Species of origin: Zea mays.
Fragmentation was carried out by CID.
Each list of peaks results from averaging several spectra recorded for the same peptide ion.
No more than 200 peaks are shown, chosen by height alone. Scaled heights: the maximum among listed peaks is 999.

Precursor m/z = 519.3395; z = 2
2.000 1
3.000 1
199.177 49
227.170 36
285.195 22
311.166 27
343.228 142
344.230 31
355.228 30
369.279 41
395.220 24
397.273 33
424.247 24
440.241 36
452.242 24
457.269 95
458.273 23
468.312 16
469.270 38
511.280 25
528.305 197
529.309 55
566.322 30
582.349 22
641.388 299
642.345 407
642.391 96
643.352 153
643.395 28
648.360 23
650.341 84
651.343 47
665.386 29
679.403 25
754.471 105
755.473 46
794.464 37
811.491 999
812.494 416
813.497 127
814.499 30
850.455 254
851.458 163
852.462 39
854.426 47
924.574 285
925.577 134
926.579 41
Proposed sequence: ILGLIANPVK, 0.99
Theoretical neutral mass: 1036.6645 Da; Bonds covered: 7 of 9
Peak annotations: 343.228: y3 | 457.269: y4 | 528.305: y5 | 641.388: y6 | 754.471: y7 | 811.491: y8 | 924.574: y9 | 227.170: b2 | 397.273: b4 | 440.241: y4-NH3 | 511.280: y5-NH3 | 794.464: y8-NH3 | 199.177: a2 | 369.279: a4 | 311.166: internal-NPV | 355.228: internal-GLIA | 344.230: y3 M+1 | 458.273: y4 M+1 | 529.309: y5 M+1 | 642.391: y6 M+1 | 643.395: y6 M+2 | 755.473: y7 M+1 | 812.494: y8 M+1 | 813.497: y8 M+2 | 814.499: y8 M+3 | 925.577: y9 M+1 | 926.579: y9 M+2